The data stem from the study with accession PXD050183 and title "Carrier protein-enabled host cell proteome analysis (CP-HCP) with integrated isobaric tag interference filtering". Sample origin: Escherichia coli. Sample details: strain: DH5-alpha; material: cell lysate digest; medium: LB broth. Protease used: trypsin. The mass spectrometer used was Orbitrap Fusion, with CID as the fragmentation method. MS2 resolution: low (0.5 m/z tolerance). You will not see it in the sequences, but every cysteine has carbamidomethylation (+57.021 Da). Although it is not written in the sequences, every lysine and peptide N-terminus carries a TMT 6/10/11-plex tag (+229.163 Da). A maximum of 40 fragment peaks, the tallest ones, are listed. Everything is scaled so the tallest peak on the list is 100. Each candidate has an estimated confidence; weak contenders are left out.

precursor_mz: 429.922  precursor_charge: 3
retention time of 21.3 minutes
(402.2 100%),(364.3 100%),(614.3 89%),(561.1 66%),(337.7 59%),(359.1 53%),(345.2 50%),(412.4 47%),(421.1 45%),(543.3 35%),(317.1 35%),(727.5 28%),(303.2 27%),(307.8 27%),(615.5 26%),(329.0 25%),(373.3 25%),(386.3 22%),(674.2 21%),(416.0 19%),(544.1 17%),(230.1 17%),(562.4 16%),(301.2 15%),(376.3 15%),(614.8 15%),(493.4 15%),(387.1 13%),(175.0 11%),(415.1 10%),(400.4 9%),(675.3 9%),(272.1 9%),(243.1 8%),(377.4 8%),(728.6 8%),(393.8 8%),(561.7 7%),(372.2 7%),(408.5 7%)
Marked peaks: y1 +R at 175.0, y2 +Q at 303.2, y4 +EE at 561.1, y5 +L at 674.2, y5++ at 337.7, y6++ +A at 373.3, b3 +VTL at 543.3, b4 +A at 614.3, b4++ at 307.8, b5 +L at 727.5, b5++ at 364.3, b7++ +EE at 493.4, y3-NH3 at 415.1, a1 at 301.2, a2 at 402.2, y4-H2O++ or b3++ at 272.1, y5 M+1 at 675.3, b5 M+1 at 728.6
Best hit: VTLALEEQR
Estimated probability: 0.99
Next best: none
Formula: C53[13C]4H99N14[15N]O18
Matched intensity: 58%
Protein match: PTS system mannose-specific EIID component (manZ, P69807)
Protein positions: 85-93
Peptide ends: one end was not made by the enzyme
Residues whose order the peaks leave open: V1-L3